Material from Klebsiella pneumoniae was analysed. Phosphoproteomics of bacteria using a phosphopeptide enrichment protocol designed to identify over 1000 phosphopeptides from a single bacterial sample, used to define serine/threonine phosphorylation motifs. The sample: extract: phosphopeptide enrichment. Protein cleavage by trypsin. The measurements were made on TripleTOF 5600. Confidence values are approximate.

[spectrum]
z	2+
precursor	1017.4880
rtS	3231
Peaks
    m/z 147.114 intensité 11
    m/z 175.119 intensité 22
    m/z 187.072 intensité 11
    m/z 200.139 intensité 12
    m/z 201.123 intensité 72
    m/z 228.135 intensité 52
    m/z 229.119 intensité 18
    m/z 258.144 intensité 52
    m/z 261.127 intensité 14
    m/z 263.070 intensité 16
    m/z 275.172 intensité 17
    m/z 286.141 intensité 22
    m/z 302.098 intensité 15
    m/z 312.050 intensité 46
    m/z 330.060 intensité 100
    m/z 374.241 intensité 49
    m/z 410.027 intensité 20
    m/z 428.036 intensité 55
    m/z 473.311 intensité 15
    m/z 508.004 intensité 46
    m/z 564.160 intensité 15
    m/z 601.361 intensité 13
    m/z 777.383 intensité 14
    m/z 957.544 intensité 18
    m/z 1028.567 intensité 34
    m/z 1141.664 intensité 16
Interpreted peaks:
147.11 y_1 +K
275.17 y_2 +Q
374.24 y_3 +V
473.31 y_4 +V
601.36 y_5 +Q
957.54 y_8 +ENL
1028.57 y_9 +A
1141.66 y_10 +L
229.12 b_2 +DL
286.14 b_3 +G
201.12 a_2
258.14 a_3
187.07 internal-GE
200.14 internal-NL-CO
228.14 internal-NL
263.07 internal-DM[Oxidation]
302.10 internal-GED
Proposed peptide: DLGEDM[Oxidation]DTLAENLQVVQK
Assignment confidence: almost certain
Close rivals: none
Mods: oxidation on M6
Theoretical neutral mass: 2032.9623 Da
Intensity explained: 57%
Bonds covered: 10 of 17
Organism: Klebsiella pneumoniae
Precursor neutral mass: 2032.961 Da
Cleavage: one end was not made by the enzyme
Order not shown by the fragments: D1-L2, E4-T8, E11-L13